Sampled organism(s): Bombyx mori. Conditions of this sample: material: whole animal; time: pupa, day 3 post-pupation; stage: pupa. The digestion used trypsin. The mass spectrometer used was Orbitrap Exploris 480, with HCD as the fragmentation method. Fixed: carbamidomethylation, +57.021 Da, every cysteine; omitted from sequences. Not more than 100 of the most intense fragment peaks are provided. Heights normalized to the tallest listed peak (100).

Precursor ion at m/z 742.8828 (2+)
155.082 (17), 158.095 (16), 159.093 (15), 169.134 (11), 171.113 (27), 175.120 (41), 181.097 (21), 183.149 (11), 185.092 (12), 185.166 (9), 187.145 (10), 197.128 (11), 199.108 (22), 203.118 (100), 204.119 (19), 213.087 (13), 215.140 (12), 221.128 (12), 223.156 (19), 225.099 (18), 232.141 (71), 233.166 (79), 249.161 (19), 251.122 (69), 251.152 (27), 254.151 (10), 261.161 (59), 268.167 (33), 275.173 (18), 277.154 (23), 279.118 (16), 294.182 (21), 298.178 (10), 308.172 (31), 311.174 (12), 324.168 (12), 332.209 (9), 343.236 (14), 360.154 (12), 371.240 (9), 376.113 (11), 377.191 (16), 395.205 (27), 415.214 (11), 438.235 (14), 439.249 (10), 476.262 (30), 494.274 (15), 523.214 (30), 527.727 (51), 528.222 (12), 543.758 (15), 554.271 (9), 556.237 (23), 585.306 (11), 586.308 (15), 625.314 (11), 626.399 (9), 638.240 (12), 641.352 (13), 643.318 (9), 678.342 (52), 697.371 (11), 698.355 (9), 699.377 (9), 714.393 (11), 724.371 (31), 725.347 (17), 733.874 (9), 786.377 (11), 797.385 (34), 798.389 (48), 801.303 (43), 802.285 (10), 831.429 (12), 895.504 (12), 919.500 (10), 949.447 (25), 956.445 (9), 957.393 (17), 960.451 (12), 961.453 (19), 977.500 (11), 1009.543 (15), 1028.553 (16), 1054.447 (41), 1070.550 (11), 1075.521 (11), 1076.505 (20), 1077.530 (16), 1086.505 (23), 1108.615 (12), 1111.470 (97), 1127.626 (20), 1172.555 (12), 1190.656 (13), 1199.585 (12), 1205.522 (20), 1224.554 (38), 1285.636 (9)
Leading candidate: ATLLHYLEEHMK
Confidence: 90%
PTMs: none
Intensity explained: 9%
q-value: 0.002
Organism: Bombyx mori
Neutral mass: 1483.751 Da
Fragment assignments: 155.082 b2-H2O, 268.167 b3-H2O, 415.214 y3, 543.758 y8^2, 698.355 y11-H2O^2, 699.377 b6, 733.874 p-H2O^2, 786.377 y6, 949.447 y7, 1070.550 b9, 1086.505 y8, 1199.585 y9
Probable second peptide in the scan: FMEDYPDFYGAK/2 at m/z 741.82, with 275.173 y3, 279.118 b2, 438.235 y4, 585.306 y5, 797.385 y7, 960.451 y8